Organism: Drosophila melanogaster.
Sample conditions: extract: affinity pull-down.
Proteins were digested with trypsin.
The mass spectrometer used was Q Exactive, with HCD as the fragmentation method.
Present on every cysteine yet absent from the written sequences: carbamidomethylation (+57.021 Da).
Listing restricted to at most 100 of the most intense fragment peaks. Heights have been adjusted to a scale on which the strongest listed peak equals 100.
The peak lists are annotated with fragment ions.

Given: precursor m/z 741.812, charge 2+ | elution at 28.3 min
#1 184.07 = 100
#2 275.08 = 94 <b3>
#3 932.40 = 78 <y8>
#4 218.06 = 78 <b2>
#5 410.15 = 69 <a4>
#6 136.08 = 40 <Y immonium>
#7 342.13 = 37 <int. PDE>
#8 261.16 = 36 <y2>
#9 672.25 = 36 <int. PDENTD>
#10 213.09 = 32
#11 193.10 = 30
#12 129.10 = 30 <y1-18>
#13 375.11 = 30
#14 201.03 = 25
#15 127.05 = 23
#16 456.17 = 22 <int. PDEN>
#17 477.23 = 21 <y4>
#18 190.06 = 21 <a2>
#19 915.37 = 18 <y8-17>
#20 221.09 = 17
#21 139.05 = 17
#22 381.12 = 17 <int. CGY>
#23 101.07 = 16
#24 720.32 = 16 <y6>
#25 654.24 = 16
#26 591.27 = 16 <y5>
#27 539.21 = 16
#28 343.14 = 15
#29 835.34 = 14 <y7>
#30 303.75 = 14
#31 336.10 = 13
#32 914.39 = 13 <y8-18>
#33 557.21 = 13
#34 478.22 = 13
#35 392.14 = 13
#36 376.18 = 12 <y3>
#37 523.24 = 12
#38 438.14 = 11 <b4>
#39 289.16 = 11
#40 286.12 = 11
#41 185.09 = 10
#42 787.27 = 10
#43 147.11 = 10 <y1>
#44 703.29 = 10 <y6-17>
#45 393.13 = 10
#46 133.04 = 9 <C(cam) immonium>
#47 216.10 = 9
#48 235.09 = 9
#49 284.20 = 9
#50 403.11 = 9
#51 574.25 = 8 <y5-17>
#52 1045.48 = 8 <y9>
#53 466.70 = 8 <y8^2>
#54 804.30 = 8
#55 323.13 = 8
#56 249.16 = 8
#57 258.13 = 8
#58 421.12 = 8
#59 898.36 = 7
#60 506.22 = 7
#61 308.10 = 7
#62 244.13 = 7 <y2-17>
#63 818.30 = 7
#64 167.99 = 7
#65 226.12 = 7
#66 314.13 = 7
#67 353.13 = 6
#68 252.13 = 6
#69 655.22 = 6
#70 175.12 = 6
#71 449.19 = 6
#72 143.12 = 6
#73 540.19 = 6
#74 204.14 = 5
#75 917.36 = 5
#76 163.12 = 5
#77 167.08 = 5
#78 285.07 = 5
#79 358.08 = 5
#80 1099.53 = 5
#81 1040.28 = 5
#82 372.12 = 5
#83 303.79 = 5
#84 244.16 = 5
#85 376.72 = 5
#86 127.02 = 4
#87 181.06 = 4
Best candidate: GCGYIPDENTDNK, probability 99%
Mods: only the fixed ones | Matched intensity: 51% | Cleavages seen: 11 of 12 | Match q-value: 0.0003 | Taxon: Drosophila melanogaster